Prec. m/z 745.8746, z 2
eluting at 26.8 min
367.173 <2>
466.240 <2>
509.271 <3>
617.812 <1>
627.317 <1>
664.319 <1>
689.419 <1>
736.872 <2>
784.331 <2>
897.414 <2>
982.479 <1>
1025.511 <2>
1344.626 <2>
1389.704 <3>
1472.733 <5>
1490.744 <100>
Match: THQVKLC(cam)DFGSAK (confidence 50%); else THQVKIC(cam)DFGSAK (confidence 50%)
Mass alone cannot separate the I and L versions.
Matched peaks, assuming the first:
367.17,b(3)
466.24,b(4)
509.27,y(5)
617.81,y(11)-H2O++
736.87,precursor-H2O++
784.33,y(7)
897.41,y(8)
982.48,b(8)
1025.51,y(9)
1344.63,b(12)
1389.70,y(12)
1490.74,precursor

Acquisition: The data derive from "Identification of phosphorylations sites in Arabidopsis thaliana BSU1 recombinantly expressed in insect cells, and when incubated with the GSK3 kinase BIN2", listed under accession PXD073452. Sampled organism(s): Arabidopsis thaliana. Recombinant proteins run on SDS-PAGE, Coomassie-stained bands excised and digested with trypsin or chymotrypsin; nano-LC C18 reversed-phase separation with data-dependent MS/MS on a timsTOF Pro (PASEF) or Orbitrap Fusion (HCD, ion trap MS2). Digestion protease: chymotrypsin.